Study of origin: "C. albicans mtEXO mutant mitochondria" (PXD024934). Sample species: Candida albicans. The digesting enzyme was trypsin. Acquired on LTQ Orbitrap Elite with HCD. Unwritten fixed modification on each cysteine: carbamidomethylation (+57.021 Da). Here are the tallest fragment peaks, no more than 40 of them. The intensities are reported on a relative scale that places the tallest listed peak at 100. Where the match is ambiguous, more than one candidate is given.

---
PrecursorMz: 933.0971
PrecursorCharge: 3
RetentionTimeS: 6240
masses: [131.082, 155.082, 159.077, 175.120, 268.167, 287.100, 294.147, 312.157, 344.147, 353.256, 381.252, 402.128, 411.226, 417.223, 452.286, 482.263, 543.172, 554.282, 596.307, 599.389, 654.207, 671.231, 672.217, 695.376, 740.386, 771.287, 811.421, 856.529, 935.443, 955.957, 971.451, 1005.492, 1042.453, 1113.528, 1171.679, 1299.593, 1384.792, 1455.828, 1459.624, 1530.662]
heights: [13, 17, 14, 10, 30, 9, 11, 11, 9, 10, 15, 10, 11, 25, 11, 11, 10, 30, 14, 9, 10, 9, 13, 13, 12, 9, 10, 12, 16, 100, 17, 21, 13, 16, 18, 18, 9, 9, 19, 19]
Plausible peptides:
  SADGNDEVVPGLLACGEAACASVHGANR, 90%
Mods: only the fixed ones
Formula: C112H181N37O43S2
Explained intensity: 73%
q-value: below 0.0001
Source protein: Succinate dehydrogenase [ubiquinone] flavoprotein subunit, mitochondrial (SDH12, Q5A1E8)
Species: Candida albicans
Observed mass: 2796.269 Da
Residues the ladder does not order: S1-A2, D3-V8, P10-L13, G16-E17, S22-V23, G25-N27
Marked peaks:
y19++	955.957
int(PGL)	268.167
y5	554.282
y4	417.223
y20++	1005.492
y15	1530.662
y14	1459.624
y13	1299.593
int(PG)	155.082
y9	971.451
y11	1113.528
int(PGLL)	381.252
b2	159.077
b7-NH3	672.217
a2	131.082
y7	740.386
int(PGLLA)	452.286
y8	811.421
b6-NH3	543.172
int(DGND)	402.128
y1	175.120
int(DGN)	287.100
b7-H2O	671.231
b8-NH3	771.287
int(DEV)	344.147